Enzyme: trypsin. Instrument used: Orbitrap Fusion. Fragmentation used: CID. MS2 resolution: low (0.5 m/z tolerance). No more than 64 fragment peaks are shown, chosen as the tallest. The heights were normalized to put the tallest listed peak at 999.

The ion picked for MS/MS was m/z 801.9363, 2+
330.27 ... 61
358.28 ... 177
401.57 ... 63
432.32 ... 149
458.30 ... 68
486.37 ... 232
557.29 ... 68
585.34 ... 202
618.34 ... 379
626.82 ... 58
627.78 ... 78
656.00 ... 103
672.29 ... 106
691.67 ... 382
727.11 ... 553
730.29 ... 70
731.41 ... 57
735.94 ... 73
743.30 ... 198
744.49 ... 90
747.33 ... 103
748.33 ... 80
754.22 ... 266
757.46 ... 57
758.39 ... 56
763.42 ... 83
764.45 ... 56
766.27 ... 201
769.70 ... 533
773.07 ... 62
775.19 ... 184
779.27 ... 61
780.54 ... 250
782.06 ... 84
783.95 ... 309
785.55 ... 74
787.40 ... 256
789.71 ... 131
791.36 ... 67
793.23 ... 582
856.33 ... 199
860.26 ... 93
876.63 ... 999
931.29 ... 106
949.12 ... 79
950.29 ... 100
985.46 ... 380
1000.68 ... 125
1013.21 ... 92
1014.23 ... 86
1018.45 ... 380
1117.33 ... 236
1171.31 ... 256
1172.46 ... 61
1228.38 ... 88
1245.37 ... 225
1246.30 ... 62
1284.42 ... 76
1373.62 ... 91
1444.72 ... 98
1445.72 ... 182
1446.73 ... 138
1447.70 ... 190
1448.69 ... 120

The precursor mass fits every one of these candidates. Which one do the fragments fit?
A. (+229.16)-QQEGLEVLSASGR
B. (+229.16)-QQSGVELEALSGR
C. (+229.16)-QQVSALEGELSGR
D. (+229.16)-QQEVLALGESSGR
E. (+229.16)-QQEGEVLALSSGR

C ((+229.16)-QQVSALEGELSGR).

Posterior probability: 99%
Annotation: 330.27 (a(1)) | 358.28 (b(1)) | 432.32 (y(4)) | 458.30 (a(2)) | 486.37 (b(2)) | 557.29 (a(3)) | 585.34 (b(3)) | 618.34 (y(6)) | 672.29 (b(4)) | 730.29 (y(7)-NH3) | 743.30 (b(5)) | 744.49 (b(5) M+1) | 747.33 (y(7)) | 793.23 (precursor-H2O(2+)) | 856.33 (b(6)) | 860.26 (y(8)) | 931.29 (y(9)) | 985.46 (b(7)) | 1018.45 (y(10)) | 1117.33 (y(11)) | 1171.31 (b(9)) | 1172.46 (b(9) M+1) | 1245.37 (y(12)) | 1246.30 (y(12) M+1) | 1284.42 (b(10))